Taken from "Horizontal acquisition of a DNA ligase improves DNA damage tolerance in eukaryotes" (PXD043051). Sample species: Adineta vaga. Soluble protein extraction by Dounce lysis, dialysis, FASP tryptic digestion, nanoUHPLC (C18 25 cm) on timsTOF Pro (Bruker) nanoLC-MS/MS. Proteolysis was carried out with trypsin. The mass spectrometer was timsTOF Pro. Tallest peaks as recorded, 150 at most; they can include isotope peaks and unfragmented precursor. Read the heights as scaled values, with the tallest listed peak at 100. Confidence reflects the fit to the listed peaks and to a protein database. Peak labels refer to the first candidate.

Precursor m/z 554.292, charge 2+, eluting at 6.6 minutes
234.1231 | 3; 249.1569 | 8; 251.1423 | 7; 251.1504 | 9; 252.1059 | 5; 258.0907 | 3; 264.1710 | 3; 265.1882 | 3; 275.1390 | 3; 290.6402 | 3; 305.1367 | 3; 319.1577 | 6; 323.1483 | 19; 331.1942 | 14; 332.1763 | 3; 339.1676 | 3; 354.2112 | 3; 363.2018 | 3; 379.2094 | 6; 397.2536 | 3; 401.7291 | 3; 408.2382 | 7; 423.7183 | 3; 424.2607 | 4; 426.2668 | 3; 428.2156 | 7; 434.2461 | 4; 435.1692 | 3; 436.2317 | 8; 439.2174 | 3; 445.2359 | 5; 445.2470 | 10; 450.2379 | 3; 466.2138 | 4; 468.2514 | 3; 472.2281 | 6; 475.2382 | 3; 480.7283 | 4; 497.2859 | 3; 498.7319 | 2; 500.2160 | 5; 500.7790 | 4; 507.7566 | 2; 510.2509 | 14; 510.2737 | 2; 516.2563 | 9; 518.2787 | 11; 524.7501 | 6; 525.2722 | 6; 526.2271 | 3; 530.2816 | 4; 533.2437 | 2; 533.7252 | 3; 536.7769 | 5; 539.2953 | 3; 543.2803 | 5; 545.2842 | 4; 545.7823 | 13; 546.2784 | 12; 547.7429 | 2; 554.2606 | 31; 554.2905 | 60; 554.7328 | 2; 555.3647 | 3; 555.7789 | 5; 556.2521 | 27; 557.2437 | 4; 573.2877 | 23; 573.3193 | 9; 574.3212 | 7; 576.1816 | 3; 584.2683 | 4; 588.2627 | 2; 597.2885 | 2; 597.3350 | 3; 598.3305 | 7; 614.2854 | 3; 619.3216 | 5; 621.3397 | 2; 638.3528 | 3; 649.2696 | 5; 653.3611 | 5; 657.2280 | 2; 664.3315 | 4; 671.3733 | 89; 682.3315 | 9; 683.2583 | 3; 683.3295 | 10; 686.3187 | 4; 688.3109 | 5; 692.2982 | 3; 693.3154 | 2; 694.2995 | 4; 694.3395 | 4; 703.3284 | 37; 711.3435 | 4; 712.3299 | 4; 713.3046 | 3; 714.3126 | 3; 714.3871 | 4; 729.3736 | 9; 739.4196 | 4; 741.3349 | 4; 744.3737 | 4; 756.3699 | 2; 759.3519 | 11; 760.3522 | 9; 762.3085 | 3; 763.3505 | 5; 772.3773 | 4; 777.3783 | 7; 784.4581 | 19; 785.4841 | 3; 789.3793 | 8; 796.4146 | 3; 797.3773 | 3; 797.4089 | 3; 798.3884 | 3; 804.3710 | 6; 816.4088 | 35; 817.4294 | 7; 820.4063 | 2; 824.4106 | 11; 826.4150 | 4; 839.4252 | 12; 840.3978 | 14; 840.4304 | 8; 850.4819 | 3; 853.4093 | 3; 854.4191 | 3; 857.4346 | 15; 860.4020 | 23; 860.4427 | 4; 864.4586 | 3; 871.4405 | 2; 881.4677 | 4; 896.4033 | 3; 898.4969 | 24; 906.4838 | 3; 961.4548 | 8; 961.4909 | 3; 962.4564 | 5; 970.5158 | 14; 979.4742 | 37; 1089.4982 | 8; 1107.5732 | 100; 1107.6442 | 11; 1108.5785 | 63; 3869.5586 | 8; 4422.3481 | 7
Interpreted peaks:
b2: 251.1504
b3: 379.2094
y3: 397.2536
b8-H2O 2+: 472.2281
b4: 510.2509
precursor-H2O 2+: 545.2842
precursor-NH3 2+: 545.7823
precursor 2+: 554.2905
b5: 597.2885
y5: 598.3305
b6-H2O: 693.3154
b6-NH3: 694.2995
y6: 729.3736
a7: 796.4146
b7: 824.4106
y7-H2O: 839.4252
y7-NH3: 840.3978
y7-H2O isotope: 840.4304
y7: 857.4346
y8: 970.5158
precursor: 1107.5732
precursor isotope: 1108.5785
Peptide: HLQMSNLHK (fairly confident)
Modifications: none
Calculated monoisotopic mass: 1106.5655 Da
Bonds covered: 7 of 8
Observed mass: 1106.569 Da